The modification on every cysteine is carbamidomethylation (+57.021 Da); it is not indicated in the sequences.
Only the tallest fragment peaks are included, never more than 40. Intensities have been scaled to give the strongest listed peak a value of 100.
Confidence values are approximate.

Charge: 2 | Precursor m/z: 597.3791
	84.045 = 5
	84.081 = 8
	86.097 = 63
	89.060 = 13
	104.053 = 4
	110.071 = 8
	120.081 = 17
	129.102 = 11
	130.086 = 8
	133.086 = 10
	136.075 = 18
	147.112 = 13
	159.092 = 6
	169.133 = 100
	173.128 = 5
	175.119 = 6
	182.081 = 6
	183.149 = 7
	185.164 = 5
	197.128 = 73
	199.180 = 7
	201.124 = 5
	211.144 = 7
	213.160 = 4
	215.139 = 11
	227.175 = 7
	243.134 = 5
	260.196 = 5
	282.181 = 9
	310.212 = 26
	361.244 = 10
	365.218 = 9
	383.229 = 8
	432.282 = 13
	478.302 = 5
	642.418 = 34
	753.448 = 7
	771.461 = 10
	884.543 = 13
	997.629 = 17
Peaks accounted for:
y1 +K	147.112
y2 +L	260.196
y3 +T	361.244
y4 +A	432.282
y6 +PI	642.418
y7 +E	771.461
y8 +L	884.543
y9 +L	997.629
b2 +PV	197.128
b3 +L	310.212
y1-H2O	129.102
y1-NH3	130.086
y7-H2O	753.448
a2	169.133
int(PI-CO)	183.149
int(VL-CO)	185.164
int(LL-CO)	199.180
int(PI)	211.144
int(VL)	213.160
int(TL)	215.139
int(LL)	227.175
int(LE)	243.134
int(PIA)	282.181
int(PIAT)	383.229
imm(E-H2O)	84.045
imm(K-NH3)	84.081
imm(L/I)	86.097
Best match: PVLLEPIATLK
How sure: near certain, 99%
Theoretical neutral mass: 1192.7431 Da
Precursor error: +0.4 ppm
Intensity explained: 82%
Backbone bonds with an ion: 8 of 10
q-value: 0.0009
Residues whose order the peaks leave open: P1-V2, P6-I7

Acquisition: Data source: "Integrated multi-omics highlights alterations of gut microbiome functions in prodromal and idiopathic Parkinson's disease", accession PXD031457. Multi-omics study (metagenomics, metatranscriptomics, metabolomics and metaproteomics) of fecal microbiomes from people with Parkinson's disease, people with idiopathic REM sleep behaviour disorder (a prodrome of Parkinson's disease) and healthy controls. These runs are label-free metaproteomics of stool samples, aimed at functional differences of the gut microbiome between the groups. The sample: organism: human gut metagenome; material: feces. Proteins were digested with trypsin. Note that the instrument was Q Exactive HF.